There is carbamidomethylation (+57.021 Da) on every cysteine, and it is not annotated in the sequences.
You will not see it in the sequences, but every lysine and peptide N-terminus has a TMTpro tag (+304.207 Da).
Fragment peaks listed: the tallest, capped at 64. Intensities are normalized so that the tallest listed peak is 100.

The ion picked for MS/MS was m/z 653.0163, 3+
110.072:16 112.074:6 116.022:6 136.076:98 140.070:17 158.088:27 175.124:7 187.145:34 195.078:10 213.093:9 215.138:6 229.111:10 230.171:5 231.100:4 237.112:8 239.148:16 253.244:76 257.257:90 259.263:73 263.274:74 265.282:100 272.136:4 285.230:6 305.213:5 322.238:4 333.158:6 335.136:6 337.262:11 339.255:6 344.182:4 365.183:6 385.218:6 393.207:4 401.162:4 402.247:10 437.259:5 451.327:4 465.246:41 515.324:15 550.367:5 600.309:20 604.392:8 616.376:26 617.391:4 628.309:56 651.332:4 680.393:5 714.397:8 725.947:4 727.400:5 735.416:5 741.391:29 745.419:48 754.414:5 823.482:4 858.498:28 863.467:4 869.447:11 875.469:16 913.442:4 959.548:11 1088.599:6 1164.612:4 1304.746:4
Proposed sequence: CYLQETLETIINR (confident, 99%)
Chemical formula: C79[13C]7H142N20[15N]2O27S; Calculated mass: 1956.0311 Da; Precursor error: -2.1 ppm; Bonds covered: 10 of 12; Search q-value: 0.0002
Ion assignments: 136.076 (imm(Y)); 272.136 (y2-NH3); 305.213 (tag ion); 344.182 (internal-ETL); 385.218 (y3-NH3); 402.247 (y3); 465.246 (b1); 515.324 (y4); 600.309 (a2); 616.376 (y5); 628.309 (b2); 727.400 (y6-H2O); 741.391 (b3); 745.419 (y6); 858.498 (y7); 869.447 (b4); 959.548 (y8); 1088.599 (y9)

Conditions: Origin (species): Cricetulus griseus. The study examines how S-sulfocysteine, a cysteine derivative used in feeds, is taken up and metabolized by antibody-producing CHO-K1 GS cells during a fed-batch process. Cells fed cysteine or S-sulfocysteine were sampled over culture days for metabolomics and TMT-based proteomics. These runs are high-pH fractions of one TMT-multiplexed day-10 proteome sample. Experimental condition: run type: fraction series; strain: CHO-K1 GS; material: cells; extract: tryptic peptides, high pH reversed-phase fraction; fraction: fraction 3. enzyme=trypsin. MS/MS acquired on timsTOF Pro.